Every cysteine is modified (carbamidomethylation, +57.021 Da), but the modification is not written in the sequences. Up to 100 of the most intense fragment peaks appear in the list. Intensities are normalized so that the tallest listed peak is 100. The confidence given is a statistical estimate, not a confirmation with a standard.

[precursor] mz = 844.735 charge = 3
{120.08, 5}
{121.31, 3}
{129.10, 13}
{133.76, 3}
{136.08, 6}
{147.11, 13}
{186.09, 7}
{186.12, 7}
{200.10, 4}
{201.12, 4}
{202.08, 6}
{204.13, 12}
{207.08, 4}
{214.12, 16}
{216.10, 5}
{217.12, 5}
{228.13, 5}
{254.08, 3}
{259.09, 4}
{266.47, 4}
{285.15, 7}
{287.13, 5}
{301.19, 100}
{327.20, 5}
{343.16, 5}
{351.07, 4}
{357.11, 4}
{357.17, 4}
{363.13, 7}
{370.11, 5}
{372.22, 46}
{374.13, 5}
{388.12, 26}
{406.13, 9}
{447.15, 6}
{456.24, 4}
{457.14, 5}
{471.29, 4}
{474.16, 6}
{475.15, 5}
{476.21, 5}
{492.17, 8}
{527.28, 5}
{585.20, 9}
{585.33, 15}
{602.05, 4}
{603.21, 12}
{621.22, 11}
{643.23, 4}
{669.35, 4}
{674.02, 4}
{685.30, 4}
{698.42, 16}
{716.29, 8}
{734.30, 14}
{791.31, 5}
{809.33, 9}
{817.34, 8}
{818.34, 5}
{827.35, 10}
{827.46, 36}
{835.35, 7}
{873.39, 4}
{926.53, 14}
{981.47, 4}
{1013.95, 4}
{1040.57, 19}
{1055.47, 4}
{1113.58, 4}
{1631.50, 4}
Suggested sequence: EEM[Oxidation]SQLTGQNSGDVNVEINVAPGK
Confidence: 99%
PTMs: oxidation on M3
Elemental formula: C103H170N30O42S
Calculated mass: 2531.1810 Da
Matched intensity: 76%
Backbone bonds with an ion: 15 of 23
Protein: Keratin, type I cytoskeletal 9 (KRT9, P35527)
Location: 294-317
Species: Homo sapiens
Order taken from the database: S4-Q5, G8-V14
Peak labels: 129.10: y1-H2O, 147.11: y1, 186.09: int GQ, 186.12: y2-H2O, 202.08: int NS, 204.13: y2, 214.12: int VN, 216.10: int SQ, 228.13: int IN, 259.09: b2, 285.15: int NVA, 287.13: int TGQ, 301.19: y3, 327.20: int INV, 343.16: int NVE, 357.17: int EIN, 363.13: int M[Oxidation]SQ, 372.22: y4, 374.13: int NSGD, 388.12: b3-H2O, 406.13: b3, 456.24: int NVEI, 471.29: y5, 475.15: b4-H2O, 476.21: int M[Oxidation]SQL, 492.17: int EM[Oxidation]SQ, 585.33: y6, 603.21: b5-H2O, 621.22: b5, 698.42: y7, 716.29: b6-H2O, 734.30: b6, 817.34: b7-H2O, 827.46: y8, 835.35: b7, 926.53: y9, 1040.57: y10

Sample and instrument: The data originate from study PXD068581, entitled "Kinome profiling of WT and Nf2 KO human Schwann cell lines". Organism(s): Homo sapiens. Conditions of this sample: strain: hTERT ipn02.3 2lambda Schwann cell line; material: cultured Schwann cells; genotype: NF2 knockout; clone: NF2 knockout clone 3; medium: DMEM with 10% fetal bovine serum; extract: multiplexed kinase inhibitor bead (MIB) enrichment. Digestion: trypsin. Precursors were fragmented using HCD; instrument: Q Exactive HF.